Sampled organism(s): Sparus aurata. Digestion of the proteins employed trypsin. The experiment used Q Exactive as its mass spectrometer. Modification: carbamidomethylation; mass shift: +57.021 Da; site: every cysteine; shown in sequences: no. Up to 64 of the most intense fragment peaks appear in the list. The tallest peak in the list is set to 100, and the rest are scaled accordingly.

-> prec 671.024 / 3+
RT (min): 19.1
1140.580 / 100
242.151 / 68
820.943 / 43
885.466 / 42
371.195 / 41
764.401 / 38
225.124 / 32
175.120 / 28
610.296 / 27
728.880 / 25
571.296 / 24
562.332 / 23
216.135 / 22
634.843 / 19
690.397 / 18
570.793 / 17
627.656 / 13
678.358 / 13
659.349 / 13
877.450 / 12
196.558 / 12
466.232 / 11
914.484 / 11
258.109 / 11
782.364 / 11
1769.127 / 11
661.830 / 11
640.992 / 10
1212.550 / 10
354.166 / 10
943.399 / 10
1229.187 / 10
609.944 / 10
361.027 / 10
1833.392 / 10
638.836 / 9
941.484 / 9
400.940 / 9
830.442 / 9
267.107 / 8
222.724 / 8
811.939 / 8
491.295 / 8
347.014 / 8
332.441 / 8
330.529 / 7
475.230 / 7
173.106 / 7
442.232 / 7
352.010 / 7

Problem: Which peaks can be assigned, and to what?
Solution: 175.120 is y1 +R; 491.295 is y4 +TSK; 562.332 is y5 +A; 690.397 is y6 +Q; 914.484 is y8 +SH; 1140.580 is y10 +PE; 570.793 is y10++; 634.843 is y11++ +K; 678.358 is y12++ +S; 728.880 is y13++ +T; 764.401 is y14++ +A; 820.943 is y15++ +L; 885.466 is y16++ +E; 242.151 is b2 +LQ; 371.195 is b3 +E; 811.939 is y15-H2O++; 225.124 is b2-NH3; 354.166 is b3-NH3; 216.135 is int(SK); 258.109 is int(QE); 442.232 is int(QELA); 571.296 is y10++ M+1

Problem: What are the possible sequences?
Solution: LQELATSKPESHQATSKR (near certain)

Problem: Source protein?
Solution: Fatty acid synthase (FASN, A0A671VHI1), residues 2196 to 2213.

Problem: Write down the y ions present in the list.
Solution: y1, y4, y5, y6, y8, y10, y11, y12, y13, y14, y15 and y16.

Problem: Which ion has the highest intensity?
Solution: The signal at m/z 1140.580 corresponds to y10, namely the last 10 residues (PESHQATSKR), charge 1+.

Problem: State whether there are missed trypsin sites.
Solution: 1 missed: after K17.